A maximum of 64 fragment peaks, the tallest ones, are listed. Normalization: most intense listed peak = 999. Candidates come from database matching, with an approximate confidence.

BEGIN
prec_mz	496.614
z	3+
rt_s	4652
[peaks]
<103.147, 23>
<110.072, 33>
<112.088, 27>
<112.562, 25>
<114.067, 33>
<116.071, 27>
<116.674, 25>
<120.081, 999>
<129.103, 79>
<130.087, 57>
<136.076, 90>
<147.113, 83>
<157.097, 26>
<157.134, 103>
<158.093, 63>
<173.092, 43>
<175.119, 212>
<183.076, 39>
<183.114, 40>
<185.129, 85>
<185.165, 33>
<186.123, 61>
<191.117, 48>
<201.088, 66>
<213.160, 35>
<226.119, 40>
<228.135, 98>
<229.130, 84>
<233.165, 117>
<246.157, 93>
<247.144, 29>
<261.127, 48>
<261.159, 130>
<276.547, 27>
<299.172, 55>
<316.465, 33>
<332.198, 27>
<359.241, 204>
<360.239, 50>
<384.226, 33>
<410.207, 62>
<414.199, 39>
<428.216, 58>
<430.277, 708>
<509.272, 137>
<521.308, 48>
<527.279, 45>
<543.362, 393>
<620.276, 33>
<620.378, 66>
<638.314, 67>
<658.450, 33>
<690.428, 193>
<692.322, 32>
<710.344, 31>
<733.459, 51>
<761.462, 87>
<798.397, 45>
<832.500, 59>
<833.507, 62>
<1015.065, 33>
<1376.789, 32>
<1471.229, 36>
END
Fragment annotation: 175.119 is y1, 246.157 is y2, 359.241 is y3, 430.277 is y4, 543.362 is y5, 690.428 is y6, 761.462 is y7, 832.500 is y8, 201.088 is b2, 428.216 is b4, 527.279 is b5, 798.397 is b8, 158.093 is y1-17, 229.130 is y2-17, 183.076 is b2-18, 410.207 is b4-18, 509.272 is b5-18, 638.314 is b6-18, 710.344 is b7-17, 173.092 is a2, 157.134 is int AL-28, 185.129 is int AL, 228.135 is int LN, 233.165 is int FL-28, 261.159 is int FL, 299.172 is int ALN, 332.198 is int AFL, 414.199 is int NVEA, 112.088 is imm. R-17, 120.081 is imm. F, 833.507 is y8 13C
Plausible peptides:
#1 EALNVEAAFLAIAR | almost certain
PTMs: none
Share of listed intensity explained: 77%
Bonds covered: 11 of 13
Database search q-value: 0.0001
Observed mass: 1486.820 Da

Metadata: For digestion, trypsin was used. Fragmentation method: HCD.